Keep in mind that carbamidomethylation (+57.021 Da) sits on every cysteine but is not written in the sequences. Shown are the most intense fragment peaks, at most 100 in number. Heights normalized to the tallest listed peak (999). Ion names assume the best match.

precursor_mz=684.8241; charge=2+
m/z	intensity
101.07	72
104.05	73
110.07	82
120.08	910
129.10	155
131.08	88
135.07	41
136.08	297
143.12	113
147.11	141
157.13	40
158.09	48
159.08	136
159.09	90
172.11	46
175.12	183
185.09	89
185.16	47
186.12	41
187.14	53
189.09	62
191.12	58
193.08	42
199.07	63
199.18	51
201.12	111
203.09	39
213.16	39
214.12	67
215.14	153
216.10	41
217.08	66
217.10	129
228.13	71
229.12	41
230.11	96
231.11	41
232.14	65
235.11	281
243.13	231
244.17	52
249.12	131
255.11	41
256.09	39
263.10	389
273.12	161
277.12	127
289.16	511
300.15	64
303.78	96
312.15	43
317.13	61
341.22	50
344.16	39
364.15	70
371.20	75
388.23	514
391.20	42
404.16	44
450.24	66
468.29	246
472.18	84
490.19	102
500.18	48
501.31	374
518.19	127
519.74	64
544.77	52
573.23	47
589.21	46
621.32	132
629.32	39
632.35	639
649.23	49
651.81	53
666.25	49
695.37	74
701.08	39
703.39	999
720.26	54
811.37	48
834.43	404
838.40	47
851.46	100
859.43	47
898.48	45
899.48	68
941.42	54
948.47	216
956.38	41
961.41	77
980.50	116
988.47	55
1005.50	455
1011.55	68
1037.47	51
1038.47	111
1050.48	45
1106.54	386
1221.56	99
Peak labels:
175.12 → y1
232.14 → y2
289.16 → y3
388.23 → y4
501.31 → y5
632.35 → y6
703.39 → y7
834.43 → y8
948.47 → y9
1005.50 → y10
1106.54 → y11
1221.56 → y12
263.10 → b2
364.15 → b3
666.25 → b6
158.09 → y1-NH3
371.20 → y4-NH3
988.47 → y10-NH3
544.77 → y11-H2O²⁺
518.19 → b5-NH3
649.23 → b6-NH3
720.26 → b7-NH3
235.11 → a2
131.08 → TG-CO internal
159.08 → TG internal
185.16 → IV-CO internal
189.09 → DT-CO internal
199.07 → DT-H2O internal
203.09 → MA internal
213.16 → IV internal
214.12 → VGG internal
217.08 → DT internal
255.11 → TGN-H2O internal
273.12 → TGN internal
317.13 → NMA internal
404.16 → TGNM internal
104.05 → imm(M)
120.08 → imm(F)
Proposed peptide: FDTGNMAMIVGGR
How sure: 99%
Other candidates: n/a
Mods: none
Elemental formula: C57H93N17O18S2
Calculated monoisotopic mass: 1367.6326 Da
Precursor mass error: +0.8 ppm
Explained intensity: 62%
Cleavages seen: 12 of 12
From protein: 40S ribosomal protein S4 (LOC116290685, A0A6P8HDA6)
Location: 203-215
Residues whose order the peaks leave open: none

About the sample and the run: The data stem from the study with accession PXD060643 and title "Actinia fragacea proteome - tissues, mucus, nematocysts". Origin (species): Actinia fragacea. Recorded for this sample: material: nematocysts; extract: SDT buffer protein extract, trypsin digest. Proteolysis: trypsin. MS/MS acquired on Q Exactive HF.